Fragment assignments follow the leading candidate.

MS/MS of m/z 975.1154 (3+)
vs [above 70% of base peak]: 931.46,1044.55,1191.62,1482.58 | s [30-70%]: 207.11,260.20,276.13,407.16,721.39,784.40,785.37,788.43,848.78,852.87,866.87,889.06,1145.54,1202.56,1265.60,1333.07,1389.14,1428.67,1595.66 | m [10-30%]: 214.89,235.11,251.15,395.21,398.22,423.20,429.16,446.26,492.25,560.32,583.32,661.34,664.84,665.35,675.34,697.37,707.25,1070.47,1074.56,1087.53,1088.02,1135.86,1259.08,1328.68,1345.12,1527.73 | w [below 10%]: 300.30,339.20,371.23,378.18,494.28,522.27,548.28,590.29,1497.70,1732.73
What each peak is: 207.11 -> a2, 235.11 -> b2, 251.15 -> int LH, 260.20 -> y2, 371.23 -> y3-H2O, 398.22 -> int LHF, 407.16 -> b4, 446.26 -> y4, 583.32 -> y5, 664.84 -> y11^2, 697.37 -> y6, 721.39 -> y12^2, 784.40 -> y7, 866.87 -> b15^2, 931.46 -> y8, 1044.55 -> y9, 1070.47 -> b18^2, 1087.53 -> y18^2, 1191.62 -> y10, 1202.56 -> y20^2, 1259.08 -> y21^2, 1328.68 -> y11, 1345.12 -> y23^2, 1389.14 -> b24^2, 1482.58 -> b13, 1595.66 -> b14, 1732.73 -> b15
Shortlist:
  FSGDLDDQTCREDLHFLFSNHGEIK (99%)
Mods: none
Elemental formula: C127H187N35O43S
Theoretical neutral mass: 2922.3243 Da
From protein: Lupus La protein homolog (Ssb, P32067)
Taxon: Mus musculus
Measured neutral mass: 2922.324 Da

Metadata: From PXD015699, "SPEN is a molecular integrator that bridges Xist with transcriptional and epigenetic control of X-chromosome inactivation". The sample was obtained from Mus musculus. Conditions of this sample: material: nuclear extract; extract: GFP-trap immunoprecipitate. Protein digestion was performed with trypsin. Instrument: Q Exactive HF-X; fragmentation: HCD.